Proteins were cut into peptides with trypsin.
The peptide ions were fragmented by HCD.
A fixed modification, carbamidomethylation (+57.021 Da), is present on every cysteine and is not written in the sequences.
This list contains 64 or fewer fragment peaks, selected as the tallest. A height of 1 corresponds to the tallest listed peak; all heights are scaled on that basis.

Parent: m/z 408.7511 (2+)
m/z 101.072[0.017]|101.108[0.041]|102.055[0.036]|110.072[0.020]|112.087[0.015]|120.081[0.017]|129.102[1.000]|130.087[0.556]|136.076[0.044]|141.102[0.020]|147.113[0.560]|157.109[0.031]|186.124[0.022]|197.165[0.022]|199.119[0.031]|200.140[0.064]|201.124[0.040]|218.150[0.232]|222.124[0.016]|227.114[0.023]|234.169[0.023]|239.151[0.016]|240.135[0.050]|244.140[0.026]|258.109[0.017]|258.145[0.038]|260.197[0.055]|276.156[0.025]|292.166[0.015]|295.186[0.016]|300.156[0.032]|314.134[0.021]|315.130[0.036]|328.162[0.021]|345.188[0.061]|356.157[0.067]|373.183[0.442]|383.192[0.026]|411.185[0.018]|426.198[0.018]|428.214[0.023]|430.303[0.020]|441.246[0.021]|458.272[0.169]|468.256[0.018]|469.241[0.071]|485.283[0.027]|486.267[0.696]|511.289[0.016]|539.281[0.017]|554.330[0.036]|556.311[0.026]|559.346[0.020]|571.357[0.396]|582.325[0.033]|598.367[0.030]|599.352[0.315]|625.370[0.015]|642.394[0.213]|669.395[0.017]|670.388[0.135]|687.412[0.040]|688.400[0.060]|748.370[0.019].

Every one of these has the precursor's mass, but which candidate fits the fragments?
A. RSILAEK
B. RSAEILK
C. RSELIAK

C, RSELIAK.

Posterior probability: 99%
Peak assignments:
m/z 101.108: immonium K
m/z 102.055: immonium E
m/z 112.087: immonium R-NH3
m/z 129.102: y1-H2O+
m/z 130.087: y1-NH3+
m/z 147.113: y1+
m/z 200.140: y2-H2O+
m/z 201.124: y2-NH3+
m/z 218.150: y2+
m/z 227.114: b2-NH3+
m/z 244.140: b2+
m/z 345.188: a3+
m/z 356.157: b3-NH3+
m/z 373.183: b3+
m/z 458.272: a4+
m/z 468.256: b4-H2O+
m/z 469.241: b4-NH3+
m/z 486.267: b4+
m/z 571.357: a5+
m/z 582.325: b5-NH3+
m/z 599.352: b5+
m/z 642.394: a6+
m/z 670.388: b6+